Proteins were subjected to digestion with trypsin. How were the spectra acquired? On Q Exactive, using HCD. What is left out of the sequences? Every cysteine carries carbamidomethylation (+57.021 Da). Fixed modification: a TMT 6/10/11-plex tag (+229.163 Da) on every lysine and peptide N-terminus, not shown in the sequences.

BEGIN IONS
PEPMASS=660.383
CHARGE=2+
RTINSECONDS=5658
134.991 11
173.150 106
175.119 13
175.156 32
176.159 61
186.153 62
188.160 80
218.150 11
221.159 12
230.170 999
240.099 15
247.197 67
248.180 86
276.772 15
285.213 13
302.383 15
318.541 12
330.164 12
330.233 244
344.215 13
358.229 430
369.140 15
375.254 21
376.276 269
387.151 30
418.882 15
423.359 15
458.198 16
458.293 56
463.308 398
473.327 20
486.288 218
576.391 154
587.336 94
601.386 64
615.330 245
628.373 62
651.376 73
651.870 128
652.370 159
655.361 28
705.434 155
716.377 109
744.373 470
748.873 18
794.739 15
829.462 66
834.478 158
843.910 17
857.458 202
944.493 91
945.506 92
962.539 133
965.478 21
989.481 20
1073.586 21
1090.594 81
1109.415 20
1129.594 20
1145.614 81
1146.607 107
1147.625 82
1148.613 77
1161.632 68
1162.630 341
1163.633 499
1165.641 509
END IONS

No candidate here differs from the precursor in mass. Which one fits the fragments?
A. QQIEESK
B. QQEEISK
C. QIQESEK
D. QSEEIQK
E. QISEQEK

Which one? B, QQEEISK. Matched b and y ions stand at 8 for A, 12 for B, 4 for C, 4 for D and 4 for E.

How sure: 99%
Ion assignments: 376.276 (y_1), 463.308 (y_2), 576.391 (y_3), 705.434 (y_4), 834.478 (y_5), 962.539 (y_6), 358.229 (b_1), 486.288 (b_2), 615.330 (b_3), 744.373 (b_4), 857.458 (b_5), 944.493 (b_6), 344.215 (y_4-H2O²⁺), 945.506 (y_6-NH3), 330.233 (a_1), 458.293 (a_2), 587.336 (a_3), 716.377 (a_4), 829.462 (a_5), 651.376 (p-H2O²⁺), 651.870 (p-NH3²⁺), 330.164 (int. EIS), 369.140 (int. QEE-H2O), 387.151 (int. QEE), 230.170 (whole tag), 652.370 (p-NH3²⁺ M+1)